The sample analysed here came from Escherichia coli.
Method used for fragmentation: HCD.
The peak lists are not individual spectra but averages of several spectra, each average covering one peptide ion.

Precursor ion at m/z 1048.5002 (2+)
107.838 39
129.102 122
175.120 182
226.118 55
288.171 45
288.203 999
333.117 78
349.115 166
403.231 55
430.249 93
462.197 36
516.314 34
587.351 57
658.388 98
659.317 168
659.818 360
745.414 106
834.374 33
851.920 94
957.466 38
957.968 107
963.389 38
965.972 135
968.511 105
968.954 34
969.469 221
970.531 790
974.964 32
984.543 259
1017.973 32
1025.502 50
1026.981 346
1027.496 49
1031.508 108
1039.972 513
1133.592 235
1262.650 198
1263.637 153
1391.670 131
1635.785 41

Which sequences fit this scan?
NW(+47.98)IDKEEYPQSAAIDLR - confident

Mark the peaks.
y2 288.203
y9 970.531
prec-NH3++ 1039.972
y10 1133.592
y11 1262.650
y1 175.120
b2 349.115
y11 isotope 1263.637
y12 1391.670
y7 745.414
y6 658.388
y5 587.351
y3 403.231
internal PQ 226.118
b7 963.389
b3 462.197
y4 516.314
b6 834.374

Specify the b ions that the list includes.
b2, b3, b6 and b7.

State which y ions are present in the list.
y1, y2, y3, y4, y5, y6, y7, y9, y10, y11 and y12.

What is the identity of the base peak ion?
The signal at m/z 288.203 is annotated y2: the last 2 residues (LR), charge 1+.